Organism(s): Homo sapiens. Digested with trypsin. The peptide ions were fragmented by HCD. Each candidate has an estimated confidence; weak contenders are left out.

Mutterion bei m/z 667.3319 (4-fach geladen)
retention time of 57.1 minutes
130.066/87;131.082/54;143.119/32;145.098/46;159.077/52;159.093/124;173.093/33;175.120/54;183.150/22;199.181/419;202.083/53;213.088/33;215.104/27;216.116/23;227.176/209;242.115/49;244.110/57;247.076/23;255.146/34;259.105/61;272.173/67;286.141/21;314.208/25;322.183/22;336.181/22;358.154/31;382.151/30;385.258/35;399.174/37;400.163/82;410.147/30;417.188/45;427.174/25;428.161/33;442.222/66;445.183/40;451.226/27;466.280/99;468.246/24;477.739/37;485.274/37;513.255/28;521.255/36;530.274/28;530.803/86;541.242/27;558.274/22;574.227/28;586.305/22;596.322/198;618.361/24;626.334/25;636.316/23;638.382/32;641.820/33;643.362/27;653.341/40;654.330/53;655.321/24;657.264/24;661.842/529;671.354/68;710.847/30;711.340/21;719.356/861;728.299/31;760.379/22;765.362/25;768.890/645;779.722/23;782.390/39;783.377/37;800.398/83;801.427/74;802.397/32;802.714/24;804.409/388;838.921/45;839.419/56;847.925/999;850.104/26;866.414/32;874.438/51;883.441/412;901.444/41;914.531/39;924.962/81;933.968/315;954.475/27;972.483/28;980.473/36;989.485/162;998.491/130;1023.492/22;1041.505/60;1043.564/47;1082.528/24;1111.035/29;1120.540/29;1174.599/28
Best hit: LLSNGWETASAVDMMELYNRLPR
Assignment confidence: high
PTMs: none
Monoisotopic mass: 2665.2992 Da
Protein: Leucine carboxyl methyltransferase 1 (LCMT1, Q9UIC8)
Protein positions: 268-290
Taxon: Homo sapiens
Observed mass: 2665.298 Da
Fragment ions:
131.08  int. AS-CO
145.10  int. TA-CO
159.08  int. AS
159.09  Imm-W
173.09  int. TA
175.12  y(1)+
199.18  a(2)+
202.08  int. SN
215.10  int. VD
216.12  int. GW-CO
227.18  b(2)+
244.11  int. GW
247.08  int. DM
255.15  y(2)-NH3+
259.11  int. SNG
272.17  y(2)+
286.14  int. AVD
314.21  b(3)+
358.15  int. NGW
385.26  y(3)+
445.18  int. SNGW
466.28  y(7)++
468.25  b(5)-NH3+
485.27  b(5)+
530.80  y(8)++
596.32  y(9)++
638.38  y(5)-NH3+
643.36  a(6)+
653.34  b(6)-H2O+
654.33  b(6)-NH3+
661.84  y(10)++
671.35  b(6)+
710.85  y(11)-NH3++
719.36  y(11)++
760.38  y(12)-NH3++
768.89  y(12)++
782.39  b(7)-H2O+
783.38  b(7)-NH3+
800.40  b(7)+
804.41  y(13)++
838.92  y(14)-H2O++
839.42  y(14)-NH3++
847.93  y(14)++
874.44  y(15)-H2O++
883.44  y(15)++
901.44  b(8)+
914.53  y(7)-NH3+
924.96  y(16)-H2O++
933.97  y(16)++
954.48  b(9)-H2O+
972.48  b(9)+
989.49  y(17)-H2O++
998.49  y(17)++
1041.51  b(10)-H2O+
1043.56  y(8)-NH3+
1082.53  y(18)-H2O++
1111.04  y(19)-H2O++
1174.60  y(9)-NH3+